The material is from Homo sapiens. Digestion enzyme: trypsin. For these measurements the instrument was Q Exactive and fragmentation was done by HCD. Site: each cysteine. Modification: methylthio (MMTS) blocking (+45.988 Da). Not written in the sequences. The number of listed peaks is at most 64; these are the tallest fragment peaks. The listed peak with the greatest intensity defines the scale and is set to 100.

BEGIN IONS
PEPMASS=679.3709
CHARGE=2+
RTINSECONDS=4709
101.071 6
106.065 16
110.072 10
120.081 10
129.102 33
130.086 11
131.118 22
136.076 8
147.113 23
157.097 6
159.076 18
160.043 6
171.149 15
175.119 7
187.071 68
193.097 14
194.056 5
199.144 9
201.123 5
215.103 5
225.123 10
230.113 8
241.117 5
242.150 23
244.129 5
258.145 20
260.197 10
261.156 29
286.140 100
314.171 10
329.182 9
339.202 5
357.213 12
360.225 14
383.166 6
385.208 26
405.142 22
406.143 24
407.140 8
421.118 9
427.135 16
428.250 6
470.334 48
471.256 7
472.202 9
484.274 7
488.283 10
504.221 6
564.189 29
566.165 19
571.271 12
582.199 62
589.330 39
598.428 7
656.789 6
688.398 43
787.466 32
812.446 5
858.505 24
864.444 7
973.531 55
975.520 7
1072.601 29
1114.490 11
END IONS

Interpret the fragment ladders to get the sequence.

At charge 2+, a precursor m/z of 679.3709 gives a neutral mass of 1356.727 Da.

y ladder as read from the C-terminus, with water plus a proton (19.018) as the base:
y1 147.113: +128.095 = K
y2 261.156: +114.043 = N
y3 360.225: +99.069 = V
y4 488.283: +128.058 = Q
y5 589.330: +101.047 = T
y6 688.398: +99.068 = V
y7 787.466: +99.068 = V
y8 858.505: +71.039 = A
y9 973.531: +115.026 = D
y10 1072.601: +99.070 = V
From the final y ion to the full peptide (MH+): 285.13 = a mass that would fit E + R, or V + W

b ladder, starting at 1.007 for a proton, read from the N-terminus:
b ion 187.071: +186.064 = a mass that would fit W, or A + D, or E + G
b ion 286.140: +99.069 = V
b ion 385.208: +99.068 = V
b ion 571.271: +186.063 = a mass that would fit W, or A + D, or E + G

That gives <gap 186.064>VVDAVVTQVNK; these steps do not settle the rest.

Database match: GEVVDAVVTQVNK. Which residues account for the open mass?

GE weighs 186.064, for the gap of 186.064.
Its calculated mass is 1356.725 Da, and the precursor gives 1356.727.

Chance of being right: 0.99
Peaks accounted for: 101.071 -> immonium Q; 129.102 -> y1-H2O; 130.086 -> y1-NH3; 147.113 -> y1; 159.076 -> a2; 171.149 -> int. VV-CO; 187.071 -> b2; 199.144 -> int. VV; 201.123 -> int. VT; 215.103 -> int. VD; 230.113 -> int. TQ; 244.129 -> y2-NH3; 258.145 -> a3; 261.156 -> y2; 286.140 -> b3; 314.171 -> int. VVD; 329.182 -> int. VTQ; 357.213 -> a4; 360.225 -> y3; 385.208 -> b4; 428.250 -> int. VVTQ; 471.256 -> y4-NH3; 488.283 -> y4; 571.271 -> b6; 589.330 -> y5; 688.398 -> y6; 787.466 -> y7; 858.505 -> y8; 973.531 -> y9; 1072.601 -> y10